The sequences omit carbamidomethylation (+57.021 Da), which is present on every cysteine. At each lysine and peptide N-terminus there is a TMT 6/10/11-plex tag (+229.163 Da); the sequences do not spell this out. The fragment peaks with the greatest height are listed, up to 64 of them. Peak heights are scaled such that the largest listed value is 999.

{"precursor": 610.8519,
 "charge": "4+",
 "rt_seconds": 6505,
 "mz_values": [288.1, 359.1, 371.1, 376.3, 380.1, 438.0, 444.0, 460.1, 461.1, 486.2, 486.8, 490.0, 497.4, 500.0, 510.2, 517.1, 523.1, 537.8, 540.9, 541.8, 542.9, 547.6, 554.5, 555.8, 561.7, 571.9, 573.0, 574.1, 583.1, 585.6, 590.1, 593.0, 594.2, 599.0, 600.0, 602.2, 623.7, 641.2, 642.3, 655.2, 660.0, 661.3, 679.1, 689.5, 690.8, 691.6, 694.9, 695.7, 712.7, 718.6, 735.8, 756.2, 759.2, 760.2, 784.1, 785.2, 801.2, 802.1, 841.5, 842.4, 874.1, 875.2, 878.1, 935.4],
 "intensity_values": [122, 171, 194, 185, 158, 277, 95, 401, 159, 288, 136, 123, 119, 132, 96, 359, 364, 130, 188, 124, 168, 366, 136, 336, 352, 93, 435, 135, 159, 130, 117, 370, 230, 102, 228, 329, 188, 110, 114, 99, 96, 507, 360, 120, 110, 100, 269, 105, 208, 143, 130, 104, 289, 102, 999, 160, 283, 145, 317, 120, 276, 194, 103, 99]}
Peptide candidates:
1. TLESVDPLGGLNTIDILTAIR (prob. 99%)
PTMs: only the fixed ones
Chemical formula: C105[13C]4H187N26[15N]O35
Precursor error: -0.1 ppm
Intensity explained: 33%
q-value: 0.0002
Source protein: Dynamin-1-like protein (Dnm1l, Q8K1M6)
Taxon: Mus musculus
Residues whose order the peaks leave open: T1-L2, E3-S4, P7-L8, G9-I14, D15-L17, I20-R21
Assignments:
y2	288.1
y3	359.1
y4	460.1
y7	801.2
y13++	679.1
y15++	784.1
y16++	841.5
b2	444.0
b4	660.0
b5	759.2
b6	874.1
y5 or b3	573.0
y4 isotope	461.1
b5 isotope	760.2
y7 isotope	802.1
b6 isotope	875.2

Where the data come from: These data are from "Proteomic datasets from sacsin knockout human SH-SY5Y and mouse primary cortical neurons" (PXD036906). This sample is of Mus musculus origin. enzyme=trypsin. Frag. method: CID. Expect fragment mass errors of up to 0.5 m/z.